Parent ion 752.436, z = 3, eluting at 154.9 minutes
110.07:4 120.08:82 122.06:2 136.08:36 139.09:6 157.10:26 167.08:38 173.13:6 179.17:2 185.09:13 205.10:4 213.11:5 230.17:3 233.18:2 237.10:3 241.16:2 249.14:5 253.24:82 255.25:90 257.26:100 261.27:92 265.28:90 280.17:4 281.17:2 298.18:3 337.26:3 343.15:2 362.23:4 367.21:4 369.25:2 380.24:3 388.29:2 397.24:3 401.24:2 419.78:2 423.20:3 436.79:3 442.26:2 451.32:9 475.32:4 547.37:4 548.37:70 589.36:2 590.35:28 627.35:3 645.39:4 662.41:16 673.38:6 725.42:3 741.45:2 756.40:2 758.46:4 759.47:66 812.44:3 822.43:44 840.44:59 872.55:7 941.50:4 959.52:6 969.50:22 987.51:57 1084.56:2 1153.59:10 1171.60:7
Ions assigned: {"120.08": "Imm-F", "548.37": "y2", "759.47": "y4", "840.44": "b5", "987.51": "b6", "822.43": "b5-H2O", "136.08": "Imm-Y", "590.35": "b3", "969.50": "b6-H2O", "662.41": "y3", "1153.59": "b8-H2O", "451.32": "y1", "872.55": "y5", "1171.60": "b8", "959.52": "a6", "280.17": "int(PSL-H2O)", "475.32": "b2", "645.39": "y3-NH3", "362.23": "b1", "298.18": "int(PSL)", "380.24": "y4^2", "397.24": "int(PSLV)", "1084.56": "b7", "741.45": "y4-H2O"}
Likeliest peptide: [TMTpro]-GIDYSFPSLVLPNPK[TMTpro], probability 0.99
Modified residues: a TMTpro tag on the N-terminus and a TMTpro tag on K15; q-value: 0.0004; From protein: MKI67 FHA domain-interacting nucleolar phosphoprotein (Nifk, G3H134); Species: Cricetulus griseus; Observed mass: 2254.286 Da; Residues the ladder does not order: Y4-S5, L9-V10

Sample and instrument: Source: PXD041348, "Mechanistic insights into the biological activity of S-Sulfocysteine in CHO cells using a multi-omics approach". Taxonomy: Cricetulus griseus. Sample conditions: run type: fraction series; strain: CHO-K1 GS; material: cells; extract: tryptic peptides, high pH reversed-phase fraction; fraction: fraction 4. Proteins were proteolysed with trypsin. Instrument = timsTOF Pro.